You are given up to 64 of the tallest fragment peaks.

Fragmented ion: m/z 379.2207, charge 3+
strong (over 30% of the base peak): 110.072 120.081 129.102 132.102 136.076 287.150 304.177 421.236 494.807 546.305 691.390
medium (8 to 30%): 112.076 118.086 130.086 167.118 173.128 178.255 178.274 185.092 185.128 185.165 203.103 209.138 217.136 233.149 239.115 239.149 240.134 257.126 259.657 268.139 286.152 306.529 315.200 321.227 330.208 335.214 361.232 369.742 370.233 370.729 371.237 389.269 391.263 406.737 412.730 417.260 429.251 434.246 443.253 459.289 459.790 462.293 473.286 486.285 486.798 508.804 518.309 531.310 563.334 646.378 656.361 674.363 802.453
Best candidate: FRIEQKTTL - 0.99
Calculated monoisotopic mass: 1134.6397 Da; Backbone bonds with an ion: 7 of 8; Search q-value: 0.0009; Organism: Homo sapiens; Observed mass: 1134.640 Da
Peak annotations:
mz,ion
132.102,y1
233.149,y2
462.293,y4
304.177,b2
417.260,b3
209.138,b3(2+)
546.305,b4
674.363,b5
802.453,b6
486.285,y8-NH3(2+)
287.150,b2-NH3
656.361,b5-H2O
443.253,b7-H2O(2+)
389.269,a3
518.309,a4
120.081,immonium F

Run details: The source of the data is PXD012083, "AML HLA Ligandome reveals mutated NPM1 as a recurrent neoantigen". The sample originates from Homo sapiens. Recorded for this sample: clinical group: acute myeloid leukemia; extract: HLA-bound peptides (immunoprecipitation). There was no protease digestion in this experiment. How were the ions fragmented? By HCD.